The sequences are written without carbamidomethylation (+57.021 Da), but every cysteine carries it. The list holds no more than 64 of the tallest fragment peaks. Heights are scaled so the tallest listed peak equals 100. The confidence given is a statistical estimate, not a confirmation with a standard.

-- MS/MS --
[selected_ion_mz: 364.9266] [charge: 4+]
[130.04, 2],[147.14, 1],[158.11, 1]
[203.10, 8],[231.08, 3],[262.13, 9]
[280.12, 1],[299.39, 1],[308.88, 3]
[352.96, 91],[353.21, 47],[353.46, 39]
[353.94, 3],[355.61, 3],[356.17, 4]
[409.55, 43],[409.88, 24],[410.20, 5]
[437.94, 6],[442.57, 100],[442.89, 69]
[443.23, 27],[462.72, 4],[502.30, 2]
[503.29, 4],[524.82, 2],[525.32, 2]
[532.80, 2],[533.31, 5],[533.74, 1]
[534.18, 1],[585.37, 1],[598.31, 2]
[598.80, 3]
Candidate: MVREAEAHAAEDK [very strong, 99%]
Chemical formula: C59H97N19O22S
Calculated monoisotopic mass: 1455.6776 Da
Bond coverage: 4 of 12
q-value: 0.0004
Organism: Acidithiobacillus caldus
Precursor neutral mass: 1455.677 Da
What each peak is: 203.10 is a2, 231.08 is b2, 262.13 is y2, 409.55 is y11^3, 442.57 is y12^3, 533.31 is y5, 598.31 is b11^2

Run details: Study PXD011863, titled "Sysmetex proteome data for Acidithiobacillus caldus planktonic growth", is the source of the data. This sample is of Acidithiobacillus caldus origin. Recorded for this sample: material: planktonic cells. Cleaved with trypsin. The data come from LTQ Orbitrap Elite. Expect fragment mass errors of up to 0.5 m/z.